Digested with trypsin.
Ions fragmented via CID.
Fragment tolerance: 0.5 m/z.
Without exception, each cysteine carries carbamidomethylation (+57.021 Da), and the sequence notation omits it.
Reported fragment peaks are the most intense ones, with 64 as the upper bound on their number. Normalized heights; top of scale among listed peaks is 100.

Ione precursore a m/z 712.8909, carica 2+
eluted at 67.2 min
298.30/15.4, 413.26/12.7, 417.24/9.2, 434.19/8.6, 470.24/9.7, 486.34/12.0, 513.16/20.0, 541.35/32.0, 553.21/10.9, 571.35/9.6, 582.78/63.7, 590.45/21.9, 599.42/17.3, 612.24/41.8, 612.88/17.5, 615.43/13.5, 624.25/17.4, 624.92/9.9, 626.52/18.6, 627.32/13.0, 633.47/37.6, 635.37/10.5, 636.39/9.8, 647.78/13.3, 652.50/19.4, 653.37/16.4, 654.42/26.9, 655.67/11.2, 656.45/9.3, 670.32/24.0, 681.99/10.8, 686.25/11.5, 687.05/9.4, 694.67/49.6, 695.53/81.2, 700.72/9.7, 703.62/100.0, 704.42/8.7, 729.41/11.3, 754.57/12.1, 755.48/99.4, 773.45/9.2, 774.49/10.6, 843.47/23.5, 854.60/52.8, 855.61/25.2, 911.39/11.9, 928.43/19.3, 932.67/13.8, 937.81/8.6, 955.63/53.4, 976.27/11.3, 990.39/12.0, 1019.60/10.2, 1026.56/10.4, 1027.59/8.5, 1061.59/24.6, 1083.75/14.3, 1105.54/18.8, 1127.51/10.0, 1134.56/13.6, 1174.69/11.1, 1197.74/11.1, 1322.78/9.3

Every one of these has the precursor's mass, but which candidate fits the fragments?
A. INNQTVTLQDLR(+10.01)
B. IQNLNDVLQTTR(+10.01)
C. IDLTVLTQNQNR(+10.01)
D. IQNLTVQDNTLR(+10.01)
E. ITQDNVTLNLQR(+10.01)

Answer A: INNQTVTLQDLR(+10.01).

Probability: 99%
Peaks accounted for: y2 (298.30), y3 (413.26), y4 (541.35), y5 (654.42), y6 (755.48), y7 (854.60), y8 (955.63), y9 (1083.75), y10 (1197.74), y10++ (599.42), b4 (470.24), b5 (571.35), b6 (670.32), b10 (1127.51), precursor-H2O++ (703.62), y7 isotope (855.61)